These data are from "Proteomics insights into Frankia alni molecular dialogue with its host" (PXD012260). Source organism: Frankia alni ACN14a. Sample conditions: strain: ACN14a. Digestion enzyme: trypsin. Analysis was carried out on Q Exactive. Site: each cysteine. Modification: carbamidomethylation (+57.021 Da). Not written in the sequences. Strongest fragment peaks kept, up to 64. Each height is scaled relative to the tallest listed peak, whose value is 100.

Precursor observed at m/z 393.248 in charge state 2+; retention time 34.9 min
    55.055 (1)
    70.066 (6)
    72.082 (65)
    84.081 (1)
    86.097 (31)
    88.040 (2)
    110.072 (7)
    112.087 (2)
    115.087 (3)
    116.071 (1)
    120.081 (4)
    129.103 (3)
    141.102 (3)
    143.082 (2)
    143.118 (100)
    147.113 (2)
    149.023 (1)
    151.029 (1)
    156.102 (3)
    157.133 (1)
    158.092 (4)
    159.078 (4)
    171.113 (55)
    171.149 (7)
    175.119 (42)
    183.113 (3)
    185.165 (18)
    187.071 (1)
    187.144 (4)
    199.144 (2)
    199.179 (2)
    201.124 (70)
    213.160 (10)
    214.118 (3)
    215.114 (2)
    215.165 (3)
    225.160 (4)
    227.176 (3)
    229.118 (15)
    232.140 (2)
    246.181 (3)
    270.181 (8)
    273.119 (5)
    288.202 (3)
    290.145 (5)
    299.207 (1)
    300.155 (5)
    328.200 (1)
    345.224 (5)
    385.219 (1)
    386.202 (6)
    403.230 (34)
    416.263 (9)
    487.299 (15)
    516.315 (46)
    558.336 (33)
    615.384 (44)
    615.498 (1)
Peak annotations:
| m/z | ion |
|---|---|
| 175.12 | y1 +R |
| 290.15 | y2 +D |
| 403.23 | y3 +L |
| 516.32 | y4 +L |
| 615.38 | y5 +V |
| 171.11 | b2 +AV |
| 270.18 | b3 +V |
| 158.09 | y1-NH3 |
| 273.12 | y2-NH3 |
| 385.22 | y3-H2O |
| 386.20 | y3-NH3 |
| 143.12 | a2 |
| 171.15 | internal VV-CO |
| 185.17 | internal VL-CO |
| 199.14 | internal VV |
| 199.18 | internal LL-CO |
| 213.16 | internal VL |
| 227.18 | internal LL |
| 72.08 | imm. V |
| 86.10 | imm. L/I |
| 88.04 | imm. D |
| 112.09 | imm. R-NH3 |
Sequences that fit:
1. AVVLLDR: 99%
Mods: none | Molecular formula: C35H64N10O10 | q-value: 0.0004 | From protein: CRP-like cAMP-activated global transcriptional regulator (FRAAL6556, Q0RBK5) | Protein positions: 238-244 | Taxon: Frankia alni | Measured neutral mass: 784.481 Da
Probably mixed in: DIAAAIGR, 2+, precursor 393.73. Ions: b2 229.12, y2 232.14, b3 300.16, y3 345.22, y4 416.26, y5 487.30, y6 558.34